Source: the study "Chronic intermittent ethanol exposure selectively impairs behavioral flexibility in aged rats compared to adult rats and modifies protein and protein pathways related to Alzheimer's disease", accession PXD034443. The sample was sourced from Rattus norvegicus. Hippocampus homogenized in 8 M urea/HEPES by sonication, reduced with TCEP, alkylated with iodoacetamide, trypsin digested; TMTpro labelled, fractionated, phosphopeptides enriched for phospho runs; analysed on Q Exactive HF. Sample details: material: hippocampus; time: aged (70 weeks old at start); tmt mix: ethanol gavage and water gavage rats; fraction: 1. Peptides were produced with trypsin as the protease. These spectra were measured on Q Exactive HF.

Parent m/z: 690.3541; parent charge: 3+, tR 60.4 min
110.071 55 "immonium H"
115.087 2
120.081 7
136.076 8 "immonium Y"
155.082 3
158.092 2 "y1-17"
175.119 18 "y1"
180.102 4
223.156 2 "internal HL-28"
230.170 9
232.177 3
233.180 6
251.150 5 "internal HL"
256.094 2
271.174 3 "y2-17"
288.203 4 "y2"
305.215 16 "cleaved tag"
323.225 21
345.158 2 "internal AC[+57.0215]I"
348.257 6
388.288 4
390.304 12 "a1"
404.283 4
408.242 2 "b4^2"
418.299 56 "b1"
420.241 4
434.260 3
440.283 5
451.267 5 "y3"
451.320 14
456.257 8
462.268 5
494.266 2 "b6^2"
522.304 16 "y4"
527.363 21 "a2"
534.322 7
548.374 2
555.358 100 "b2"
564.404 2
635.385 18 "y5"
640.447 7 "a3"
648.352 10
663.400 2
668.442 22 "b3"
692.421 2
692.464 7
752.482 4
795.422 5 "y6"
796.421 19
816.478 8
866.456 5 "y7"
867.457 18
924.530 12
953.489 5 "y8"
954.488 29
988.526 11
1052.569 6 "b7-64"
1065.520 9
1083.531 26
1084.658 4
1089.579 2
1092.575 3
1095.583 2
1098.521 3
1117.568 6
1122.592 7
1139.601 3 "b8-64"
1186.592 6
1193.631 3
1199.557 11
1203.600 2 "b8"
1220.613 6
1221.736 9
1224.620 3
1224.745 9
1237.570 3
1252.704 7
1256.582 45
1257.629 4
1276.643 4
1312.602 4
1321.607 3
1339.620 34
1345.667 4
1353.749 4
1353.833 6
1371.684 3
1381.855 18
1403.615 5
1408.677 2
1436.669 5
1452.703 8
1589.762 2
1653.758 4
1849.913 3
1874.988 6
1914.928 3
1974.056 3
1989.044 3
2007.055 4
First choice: [+304.2071]-IHLM[+15.9949]GDESAC[+57.0215]IAYIR, probability 99%
Mods: a TMTpro tag on the N-terminus, oxidation on M4 and carbamidomethylation on C10
Monoisotopic mass: 2068.0406 Da
Precursor error: -0.1 ppm
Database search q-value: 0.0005
Taxon: Rattus norvegicus
Measured neutral mass: 2068.040 Da
Specificity: one end was not made by the enzyme
Order not shown by the fragments: G5-D6